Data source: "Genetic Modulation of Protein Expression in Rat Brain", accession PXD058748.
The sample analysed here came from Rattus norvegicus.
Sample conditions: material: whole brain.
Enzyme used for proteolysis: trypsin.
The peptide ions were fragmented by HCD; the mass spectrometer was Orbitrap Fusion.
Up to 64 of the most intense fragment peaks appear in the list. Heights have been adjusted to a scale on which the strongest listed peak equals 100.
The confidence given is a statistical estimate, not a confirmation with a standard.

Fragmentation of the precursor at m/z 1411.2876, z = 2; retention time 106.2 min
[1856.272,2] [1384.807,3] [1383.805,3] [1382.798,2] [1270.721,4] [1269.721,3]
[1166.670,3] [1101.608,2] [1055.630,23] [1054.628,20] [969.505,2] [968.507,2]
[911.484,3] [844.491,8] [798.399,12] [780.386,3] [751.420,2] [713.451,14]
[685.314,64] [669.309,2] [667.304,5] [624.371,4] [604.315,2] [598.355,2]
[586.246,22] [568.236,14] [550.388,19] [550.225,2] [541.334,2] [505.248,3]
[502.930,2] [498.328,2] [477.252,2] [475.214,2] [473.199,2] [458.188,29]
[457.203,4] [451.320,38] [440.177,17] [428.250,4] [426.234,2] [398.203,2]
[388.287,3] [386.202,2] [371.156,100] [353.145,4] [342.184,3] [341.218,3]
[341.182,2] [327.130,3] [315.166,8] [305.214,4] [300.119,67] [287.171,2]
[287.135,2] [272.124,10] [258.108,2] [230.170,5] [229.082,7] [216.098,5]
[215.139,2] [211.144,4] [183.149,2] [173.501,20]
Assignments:
371.156 → b4
300.119 → b3
685.314 → b7
451.320 → y1
458.188 → b5
1055.630 → y6 13C
586.246 → b6
1054.628 → y6
550.388 → y2
440.177 → b5-H2O
568.236 → b6-H2O
713.451 → y3
798.399 → b8
272.124 → a3
844.491 → y4
315.166 → int(SQV)
229.082 → b2
667.304 → b7-H2O
216.098 → int(SQ)
428.250 → int(SQVL)
353.145 → b4-H2O
1270.721 → y8 13C
211.144 → int(PL)
305.214 → cleaved tag
505.248 → int(PLMY)
780.386 → b8-H2O
1384.807 → y9 13C2
1269.721 → y8
911.484 → b9
1383.805 → y9 13C
341.218 → int(QVL)
342.184 → int(PLM)
183.149 → int(PL-CO)
969.505 → b10 13C
968.507 → b10
215.139 → int(LT)
287.135 → int(ASQ)
386.202 → int(ASQV)
1382.798 → y9
258.108 → int(DAA)
426.234 → int(LSQP)
604.315 → int(PLMYV)
Suggested sequence: [Acetyl]-ADAASQVLLGSGLTILSQPLMYVK[TMTpro]
Certainty: almost certain, 99%
Modifications: acetylation on the N-terminus and a TMTpro tag on K24 | Elemental formula: C121[13C]7H214N28[15N]2O38S | Monoisotopic mass: 2820.5632 Da | Error: -0.9 ppm | Bond coverage: 16 of 23 | Neutral mass: 2820.561 Da